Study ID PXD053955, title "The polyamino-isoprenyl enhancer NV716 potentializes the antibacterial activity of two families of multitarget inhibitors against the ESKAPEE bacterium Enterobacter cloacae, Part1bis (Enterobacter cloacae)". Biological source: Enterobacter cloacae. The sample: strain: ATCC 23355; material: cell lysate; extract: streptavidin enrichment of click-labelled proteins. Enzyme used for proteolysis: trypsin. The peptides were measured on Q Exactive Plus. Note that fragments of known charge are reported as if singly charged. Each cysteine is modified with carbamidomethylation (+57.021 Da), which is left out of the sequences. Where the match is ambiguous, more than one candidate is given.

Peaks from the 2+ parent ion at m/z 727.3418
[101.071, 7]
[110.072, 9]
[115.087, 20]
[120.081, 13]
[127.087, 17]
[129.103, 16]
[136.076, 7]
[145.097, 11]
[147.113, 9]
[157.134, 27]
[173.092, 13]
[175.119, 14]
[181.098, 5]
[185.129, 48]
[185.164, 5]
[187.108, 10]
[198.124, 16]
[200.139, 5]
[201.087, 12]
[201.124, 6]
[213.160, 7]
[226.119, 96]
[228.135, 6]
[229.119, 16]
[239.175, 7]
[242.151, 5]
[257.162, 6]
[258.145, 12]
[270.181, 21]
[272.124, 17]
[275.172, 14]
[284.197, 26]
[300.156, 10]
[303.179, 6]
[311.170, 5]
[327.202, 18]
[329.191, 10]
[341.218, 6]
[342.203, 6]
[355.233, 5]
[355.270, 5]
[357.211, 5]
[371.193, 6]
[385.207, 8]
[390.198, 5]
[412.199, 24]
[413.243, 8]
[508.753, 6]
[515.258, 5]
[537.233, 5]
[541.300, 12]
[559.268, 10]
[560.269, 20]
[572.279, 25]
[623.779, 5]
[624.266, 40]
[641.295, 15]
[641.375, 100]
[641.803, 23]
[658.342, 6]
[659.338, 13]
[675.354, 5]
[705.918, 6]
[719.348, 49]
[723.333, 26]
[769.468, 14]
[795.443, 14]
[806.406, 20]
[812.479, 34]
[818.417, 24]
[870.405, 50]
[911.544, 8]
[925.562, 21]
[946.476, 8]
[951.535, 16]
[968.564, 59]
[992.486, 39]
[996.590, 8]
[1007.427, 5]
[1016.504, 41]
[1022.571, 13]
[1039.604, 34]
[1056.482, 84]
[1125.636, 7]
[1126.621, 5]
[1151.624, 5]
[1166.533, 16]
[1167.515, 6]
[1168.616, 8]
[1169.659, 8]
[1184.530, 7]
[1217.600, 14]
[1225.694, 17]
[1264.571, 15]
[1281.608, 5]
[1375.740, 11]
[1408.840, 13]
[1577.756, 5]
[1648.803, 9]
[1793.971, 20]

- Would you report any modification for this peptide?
  Yes. Modification list: oxidation on M9.

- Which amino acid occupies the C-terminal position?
  Lysine, K.

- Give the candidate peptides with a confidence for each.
  ATPQWFVSM[+15.9949]DQK [99%]

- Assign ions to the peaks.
  101.071  Imm-Q
120.081  Imm-F
129.103  y1-H2O
145.097  a2
147.113  y1
173.092  b2
242.151  a3
257.162  y2-H2O
258.145  y2-NH3
275.172  y2
390.198  y3
412.199  int(PQW)
537.233  y4
559.268  int(PQWF)
560.269  y5-CH4SO
624.266  y5
641.295  y10^2+
659.338  y6-CH4SO
723.333  y6
806.406  y7-CH4SO
870.405  y7
992.486  y8-CH4SO
1056.482  y8
1166.533  y9-H2O
1167.515  y9-NH3
1184.530  y9
1217.600  y10-CH4SO
1264.571  y10-NH3
1281.608  y10

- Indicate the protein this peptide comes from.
  Isoleucine--tRNA ligase (ileS, A0A7H8U9I7), residues 417 to 428.

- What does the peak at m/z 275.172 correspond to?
  m/z 275.172 = y2; the last 2 residues (QK), charge 1+.